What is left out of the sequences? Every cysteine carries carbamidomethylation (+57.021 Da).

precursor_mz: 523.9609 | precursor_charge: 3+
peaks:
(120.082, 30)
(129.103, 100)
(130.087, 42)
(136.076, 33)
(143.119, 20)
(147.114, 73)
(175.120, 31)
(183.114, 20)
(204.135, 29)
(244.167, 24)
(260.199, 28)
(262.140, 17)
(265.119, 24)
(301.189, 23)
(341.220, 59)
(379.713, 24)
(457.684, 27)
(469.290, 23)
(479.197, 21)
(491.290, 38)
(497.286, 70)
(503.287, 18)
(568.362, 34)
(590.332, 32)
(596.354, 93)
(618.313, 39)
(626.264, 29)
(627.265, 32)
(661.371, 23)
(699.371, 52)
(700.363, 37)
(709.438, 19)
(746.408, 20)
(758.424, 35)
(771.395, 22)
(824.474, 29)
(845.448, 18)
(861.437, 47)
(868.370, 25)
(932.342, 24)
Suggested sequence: GRPSVVIDKDEGLGK
Assignment confidence: 0.99
Monoisotopic mass: 1568.8522 Da
Share of listed intensity explained: 46%
Observed mass: 1568.861 Da
Order taken from the database: G1-V5, E11-L13
Fragment ions:
  129.103 y1-H2O
  596.354 b6
  147.114 y1
  497.286 b5
  861.437 y8
  130.087 y1-NH3
  618.313 y6
  568.362 a6
  824.474 b8
  204.135 y2
  469.290 a5
  746.408 y7
  709.438 b7
  503.287 y5

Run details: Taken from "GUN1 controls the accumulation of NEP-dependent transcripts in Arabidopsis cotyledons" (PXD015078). Organism: Arabidopsis thaliana. Soluble proteins from ground 6 DAS seedlings in HEPES buffer, short SDS-PAGE, in-gel trypsin digestion; nanoLC on a 40 cm C18 column, 60 min gradient, Q Exactive HF DDA (top 30). Conditions of this sample: strain: Col-0; genotype: wild type; material: seedlings (cotyledons); treatment: none (no lincomycin); time: 6 days after sowing; extract: soluble protein fraction. Proteins were digested with trypsin.